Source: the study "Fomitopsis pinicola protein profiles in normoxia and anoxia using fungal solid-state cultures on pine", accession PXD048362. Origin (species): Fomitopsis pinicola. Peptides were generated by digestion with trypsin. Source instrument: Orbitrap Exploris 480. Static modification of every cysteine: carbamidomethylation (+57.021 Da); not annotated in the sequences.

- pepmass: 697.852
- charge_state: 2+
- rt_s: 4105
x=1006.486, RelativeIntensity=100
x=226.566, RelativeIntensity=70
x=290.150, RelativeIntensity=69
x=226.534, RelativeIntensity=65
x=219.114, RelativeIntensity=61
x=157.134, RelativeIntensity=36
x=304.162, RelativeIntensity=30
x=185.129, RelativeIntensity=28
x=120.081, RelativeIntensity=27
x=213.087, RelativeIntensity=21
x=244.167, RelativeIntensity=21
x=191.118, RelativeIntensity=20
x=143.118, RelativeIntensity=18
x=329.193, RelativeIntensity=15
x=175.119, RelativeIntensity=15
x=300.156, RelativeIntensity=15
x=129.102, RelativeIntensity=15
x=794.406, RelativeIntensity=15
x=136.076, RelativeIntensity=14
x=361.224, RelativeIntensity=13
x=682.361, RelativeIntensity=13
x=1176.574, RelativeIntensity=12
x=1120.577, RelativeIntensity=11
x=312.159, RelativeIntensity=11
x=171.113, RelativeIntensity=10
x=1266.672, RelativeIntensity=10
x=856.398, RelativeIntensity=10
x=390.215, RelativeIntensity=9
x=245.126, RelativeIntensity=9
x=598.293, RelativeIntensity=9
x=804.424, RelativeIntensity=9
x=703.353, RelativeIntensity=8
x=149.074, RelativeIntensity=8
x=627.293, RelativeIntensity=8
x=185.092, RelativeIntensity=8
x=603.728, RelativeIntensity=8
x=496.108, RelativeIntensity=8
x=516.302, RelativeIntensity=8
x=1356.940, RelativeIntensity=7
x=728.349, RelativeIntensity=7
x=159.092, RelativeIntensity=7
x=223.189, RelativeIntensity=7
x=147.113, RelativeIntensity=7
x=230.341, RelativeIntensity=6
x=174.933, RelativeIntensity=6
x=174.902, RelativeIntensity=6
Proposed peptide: FAAVPDVYLDER
P(correct): 99%
Mods: none
Matched intensity: 49%
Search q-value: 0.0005
Observed mass: 1393.689 Da
Fragment annotation:
175.119: y1
304.162: y2
794.406: y6
1006.486: y8
219.114: b2
290.150: b3
682.361: b7-H2O
191.118: a2
143.118: internal AV-CO
171.113: internal AV
185.092: internal PD-CO
213.087: internal PD
312.159: internal VPD
120.081: imm(F)
136.076: imm(Y)